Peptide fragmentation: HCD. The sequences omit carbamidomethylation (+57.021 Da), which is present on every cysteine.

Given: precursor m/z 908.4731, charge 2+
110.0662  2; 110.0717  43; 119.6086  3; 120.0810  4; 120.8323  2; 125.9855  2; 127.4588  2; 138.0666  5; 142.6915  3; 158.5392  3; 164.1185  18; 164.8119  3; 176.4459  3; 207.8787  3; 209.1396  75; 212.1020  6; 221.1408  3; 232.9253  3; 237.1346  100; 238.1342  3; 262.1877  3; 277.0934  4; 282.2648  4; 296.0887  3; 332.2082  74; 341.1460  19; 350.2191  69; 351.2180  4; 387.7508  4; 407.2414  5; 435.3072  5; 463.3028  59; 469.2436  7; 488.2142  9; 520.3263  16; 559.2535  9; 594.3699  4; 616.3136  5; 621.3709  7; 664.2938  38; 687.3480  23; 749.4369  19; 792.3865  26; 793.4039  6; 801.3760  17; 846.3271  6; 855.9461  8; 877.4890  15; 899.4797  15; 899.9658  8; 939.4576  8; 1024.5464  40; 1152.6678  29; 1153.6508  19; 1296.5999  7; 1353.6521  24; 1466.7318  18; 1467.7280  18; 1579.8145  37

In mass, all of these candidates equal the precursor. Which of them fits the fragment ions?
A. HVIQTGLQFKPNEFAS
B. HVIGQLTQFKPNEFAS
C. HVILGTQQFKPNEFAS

Best fit: C
The b and y ion matches total 12 for A, 13 for B and 17 for C.

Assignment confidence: 0.99
Fragment assignments: 664.2938: y6; 792.3865: y7; 939.4576: y8; 1296.5999: y11; 1353.6521: y12; 1466.7318: y13; 1579.8145: y14; 237.1346: b2; 350.2191: b3; 463.3028: b4; 520.3263: b5; 621.3709: b6; 749.4369: b7; 877.4890: b8; 1024.5464: b9; 1152.6678: b10; 855.9461: b15(2+); 332.2082: b3-H2O; 209.1396: a2; 435.3072: a4; 899.4797: prec-H2O(2+); 899.9658: prec-NH3(2+); 212.1020: int. PN; 341.1460: int. PNE; 469.2436: int. KPNE; 488.2142: int. PNEF; 559.2535: int. PNEFA; 110.0717: imm H; 120.0810: imm F; 1467.7280: y13+i